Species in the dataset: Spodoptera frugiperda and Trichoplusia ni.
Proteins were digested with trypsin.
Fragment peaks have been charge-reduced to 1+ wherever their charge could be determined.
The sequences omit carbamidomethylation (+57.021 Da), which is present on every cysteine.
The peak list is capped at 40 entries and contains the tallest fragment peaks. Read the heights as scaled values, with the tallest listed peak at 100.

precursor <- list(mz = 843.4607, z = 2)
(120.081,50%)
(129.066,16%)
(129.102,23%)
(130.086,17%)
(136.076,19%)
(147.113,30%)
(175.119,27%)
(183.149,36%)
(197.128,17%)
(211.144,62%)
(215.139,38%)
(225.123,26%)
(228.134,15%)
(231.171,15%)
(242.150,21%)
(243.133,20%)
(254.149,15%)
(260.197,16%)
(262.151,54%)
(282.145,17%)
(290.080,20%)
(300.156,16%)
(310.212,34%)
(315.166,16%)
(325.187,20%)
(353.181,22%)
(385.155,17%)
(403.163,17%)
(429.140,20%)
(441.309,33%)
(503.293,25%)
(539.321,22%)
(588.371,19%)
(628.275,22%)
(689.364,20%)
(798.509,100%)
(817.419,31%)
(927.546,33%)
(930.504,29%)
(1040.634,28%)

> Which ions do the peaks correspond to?
y1 (147.113) | y2 (260.197) | y5 (588.371) | y7 (798.509) | y8 (927.546) | y9 (1040.634) | b2 (243.133) | b3 (300.156) | y1-18 (129.102) | y1-17 (130.086) | b2-18 (225.123) | b3-18 (282.145) | b4-18 (353.181) | b6-18 (628.275) | a2 (215.139) | int(LGA) (242.150) | int(PLTNL) (539.321)

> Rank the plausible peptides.
ELGAQM(+15.99)LEPLTNLLK
Match probability: 99%

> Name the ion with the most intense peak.
The peak at m/z 798.509 is assigned to y7, which represents the last 7 residues (PLTNLLK), charge 1+.

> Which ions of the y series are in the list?
y1, y2, y5, y7, y8 and y9.